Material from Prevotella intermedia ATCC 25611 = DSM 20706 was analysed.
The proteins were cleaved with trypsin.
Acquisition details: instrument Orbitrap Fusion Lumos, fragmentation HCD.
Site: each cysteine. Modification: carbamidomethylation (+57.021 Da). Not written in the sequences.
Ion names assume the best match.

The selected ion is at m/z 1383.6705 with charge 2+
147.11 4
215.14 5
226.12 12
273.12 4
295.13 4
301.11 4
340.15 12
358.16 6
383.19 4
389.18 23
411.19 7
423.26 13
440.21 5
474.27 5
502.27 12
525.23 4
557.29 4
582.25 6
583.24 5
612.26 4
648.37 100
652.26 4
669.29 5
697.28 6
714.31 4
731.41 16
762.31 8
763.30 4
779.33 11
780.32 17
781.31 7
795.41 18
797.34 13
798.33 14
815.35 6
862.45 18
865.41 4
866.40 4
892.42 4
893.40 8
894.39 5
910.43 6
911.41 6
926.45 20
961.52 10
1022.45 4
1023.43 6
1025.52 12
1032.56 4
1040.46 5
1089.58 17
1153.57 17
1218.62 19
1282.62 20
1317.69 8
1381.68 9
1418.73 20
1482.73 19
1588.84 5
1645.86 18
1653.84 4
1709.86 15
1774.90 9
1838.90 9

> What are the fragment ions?
y(1) (147.11), y(3) (423.26), y(5) (648.37), y(6) (795.41), y(7) (926.45), y(8) (1025.52), y(10) (1153.57), y(11) (1282.62), y(12) (1381.68), y(13) (1482.73), y(16) (1709.86), y(17) (1838.90), b(3) (358.16), b(7) (714.31), b(8) (815.35), y(6)-CH4SO (731.41), y(7)-CH4SO (862.45), y(8)-CH4SO (961.52), y(9)-CH4SO (1032.56), y(10)-CH4SO (1089.58), y(11)-CH4SO (1218.62), y(12)-CH4SO (1317.69), y(13)-CH4SO (1418.73), y(15)-CH4SO (1588.84), y(16)-CH4SO (1645.86), y(17)-CH4SO (1774.90), b(3)-H2O (340.15), b(4)-H2O (411.19), b(5)-H2O (525.23), b(6)-H2O (582.25), b(6)-NH3 (583.24), b(7)-NH3 (697.28), b(8)-H2O (797.34), b(8)-NH3 (798.33), b(9)-H2O (910.43), b(9)-NH3 (911.41), b(10)-NH3 (1040.46), a(2) (215.14), internal PQ (226.12), internal GNT (273.12), internal DAN (301.11), internal PQY (389.18), internal PQYI (502.27)

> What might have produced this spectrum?
ELDANGNTLEGGITVEGAVMM(+15.99)PQYIK (confidence 98%)

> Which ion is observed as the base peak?
m/z 648.37 is labelled y(5), which refers to the last 5 residues (PQYIK), charge 1+.

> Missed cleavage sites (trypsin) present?
No missed sites.